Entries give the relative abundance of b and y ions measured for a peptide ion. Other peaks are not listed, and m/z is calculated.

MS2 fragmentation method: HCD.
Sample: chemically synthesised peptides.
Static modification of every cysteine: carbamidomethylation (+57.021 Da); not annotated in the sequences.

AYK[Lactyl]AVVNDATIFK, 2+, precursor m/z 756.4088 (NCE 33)
147.113=292 = y1,
235.108=210 = b2,
294.181=315 = y2,
407.265=164 = y3,
435.224=999 = b3,
506.261=272 = b4,
508.313=205 = y4,
579.350=195 = y5,
605.329=91 = b5,
639.359=40 = y11^2+,
694.377=118 = y6,
808.420=347 = y7,
818.441=26 = b7,
907.488=618 = y8,
1006.557=668 = y9,
1077.594=967 = y10,
1277.710=192 = y11

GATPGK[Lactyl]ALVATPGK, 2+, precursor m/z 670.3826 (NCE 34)
129.066=59 = b2,
147.113=108 = y1,
204.134=117 = y2,
230.114=155 = b3,
301.187=999 = y3,
402.235=196 = y4,
473.272=154 = y5,
478.792=19 = y9^2+,
555.830=799 = y11^2+,
572.340=126 = y6,
606.353=102 = y12^2+,
655.341=23 = b7,
685.424=144 = y7,
756.461=304 = y8,
956.578=101 = y9,
1013.599=204 = y10,
1110.652=369 = y11

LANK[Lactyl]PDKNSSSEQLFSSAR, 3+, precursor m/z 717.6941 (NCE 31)
175.119=268 = y1,
185.128=315 = b2,
246.156=58 = y2,
299.171=112 = b3,
333.188=188 = y3,
340.690=13 = y6^2+,
404.719=25 = y7^2+,
420.220=613 = y4,
469.241=31 = y8^2+,
477.256=55 = b8^2+,
499.287=21 = b4,
520.772=132 = b9^2+,
564.288=6 = b10^2+,
567.289=999 = y5,
596.340=50 = b5,
599.789=21 = y11^2+,
607.804=7 = b11^2+,
672.326=29 = b12^2+,
680.373=845 = y6,
736.355=110 = b13^2+,
792.897=7 = b14^2+,
808.431=458 = y7,
839.462=102 = b7,
909.947=7 = b16^2+,
926.955=19 = y16^2+,
937.474=143 = y8,
953.505=54 = b8,
983.977=92 = y17^2+,
988.982=24 = b18^2+,
1019.495=5 = y18^2+,
1024.506=208 = y9,
1040.537=36 = b9,
1111.538=130 = y10,
1127.569=8 = b10,
1198.570=43 = y11,
1214.601=9 = b11,
1312.613=45 = y12,
1343.644=31 = b12,
1471.702=22 = b13,
1584.786=5 = b14

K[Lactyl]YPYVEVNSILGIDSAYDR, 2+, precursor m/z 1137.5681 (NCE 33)
175.119=758 = y1,
290.146=61 = y2,
364.187=416 = b2,
453.209=82 = y3,
461.239=259 = b3,
524.246=95 = y4,
611.278=999 = y5,
624.303=102 = b4,
723.371=168 = b5,
726.305=433 = y6,
839.389=127 = y7,
852.414=61 = b6,
896.411=905 = y8,
1009.495=952 = y9,
1122.579=289 = y10,
1209.611=509 = y11,
1323.654=985 = y12,
1422.722=620 = y13,
1551.765=849 = y14,
1650.833=368 = y15,
1813.897=97 = y16,
1910.949=539 = y17

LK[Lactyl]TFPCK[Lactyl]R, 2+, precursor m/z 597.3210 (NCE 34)
175.119=646 = y1,
314.207=999 = b2,
375.235=151 = y2,
415.255=659 = b3

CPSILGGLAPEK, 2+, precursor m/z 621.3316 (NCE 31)
147.113=719 = y1,
258.091=242 = b2,
276.155=113 = y2,
336.190=5 = y7^2+,
345.123=334 = b3,
373.208=999 = y3,
444.245=204 = y4,
458.207=260 = b4,
541.316=141 = y11^2+,
557.329=86 = y5,
571.291=100 = b5,
614.351=113 = y6,
628.312=85 = b6,
671.372=590 = y7,
685.334=38 = b7,
784.456=706 = y8,
798.418=33 = b8,
869.455=121 = b9,
897.540=66 = y9,
984.572=230 = y10,
1081.625=44 = y11,
1095.550=11 = b11

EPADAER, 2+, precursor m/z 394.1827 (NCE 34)
175.119=999 = y1,
227.103=80 = b2,
298.140=49 = b3,
304.162=62 = y2,
375.199=141 = y3

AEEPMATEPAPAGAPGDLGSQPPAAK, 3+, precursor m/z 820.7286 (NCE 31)
147.113=169 = y1,
201.087=258 = b2,
218.150=94 = y2,
242.150=14 = y5^2+,
289.187=30 = y3,
330.130=139 = b3,
378.206=24 = y8^2+,
386.240=108 = y4,
427.182=91 = b4,
483.293=999 = y5,
492.261=2 = y10^2+,
558.223=32 = b5,
569.299=724 = y12^2+,
604.817=60 = y13^2+,
611.351=58 = y6,
629.260=100 = b6,
633.328=9 = y14^2+,
698.383=82 = y7,
717.373=124 = y16^2+,
730.308=107 = b7,
755.405=365 = y8,
801.418=43 = y18^2+,
859.350=105 = b8,
868.489=118 = y9,
956.403=15 = b9,
983.516=41 = y10,
1027.440=90 = b10,
1040.537=182 = y11,
1066.028=28 = y23^2+,
1137.590=615 = y12,
1195.530=3 = b12,
1208.627=28 = y13,
1252.551=58 = b13,
1265.648=41 = y14,
1323.589=71 = b14,
1336.686=9 = y15,
1504.775=21 = y17,
1601.828=4 = y18

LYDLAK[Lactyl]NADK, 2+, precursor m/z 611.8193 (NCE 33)
147.113=93 = y1,
262.140=72 = y2,
277.155=171 = b2,
333.177=104 = y3,
392.182=396 = b3,
416.232=19 = y7^2+,
447.220=360 = y4,
576.303=37 = b5,
647.336=354 = y5,
718.373=552 = y6,
831.457=369 = y7,
946.484=999 = y8,
1109.547=269 = y9

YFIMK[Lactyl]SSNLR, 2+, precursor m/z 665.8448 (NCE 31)
175.119=338 = y1,
288.203=95 = y2,
311.139=879 = b2,
388.717=91 = y6^2+,
402.246=52 = y3,
424.223=237 = b3,
454.237=164 = y7^2+,
489.278=125 = y4,
510.779=9 = y8^2+,
522.247=6 = b8^2+,
576.310=649 = y5,
755.380=10 = b5,
776.426=657 = y6,
842.412=19 = b6,
907.467=999 = y7,
1020.551=697 = y8,
1167.619=86 = y9

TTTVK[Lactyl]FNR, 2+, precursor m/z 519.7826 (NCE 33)
175.119=90 = y1,
203.103=195 = b2,
289.162=105 = y2,
302.171=7 = b5^2+,
304.150=17 = b3,
318.677=67 = y4^2+,
368.211=61 = y5^2+,
403.219=11 = b4,
418.735=29 = y6^2+,
436.230=388 = y3,
469.259=7 = y7^2+,
636.346=915 = y4,
735.415=490 = y5,
836.462=999 = y6,
937.510=68 = y7

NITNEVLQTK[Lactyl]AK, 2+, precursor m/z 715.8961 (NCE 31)
147.113=999 = y1,
218.150=162 = y2,
228.134=366 = b2,
329.182=89 = b3,
418.266=93 = y3,
443.225=25 = b4,
519.314=175 = y4,
572.267=97 = b5,
602.333=38 = y10^2+,
642.843=17 = b11^2+,
647.372=220 = y5,
671.336=102 = b6,
760.456=459 = y6,
784.420=14 = b7,
859.525=98 = y7,
912.479=42 = b8,
988.567=112 = y8,
1102.610=164 = y9,
1203.658=417 = y10,
1284.679=13 = b11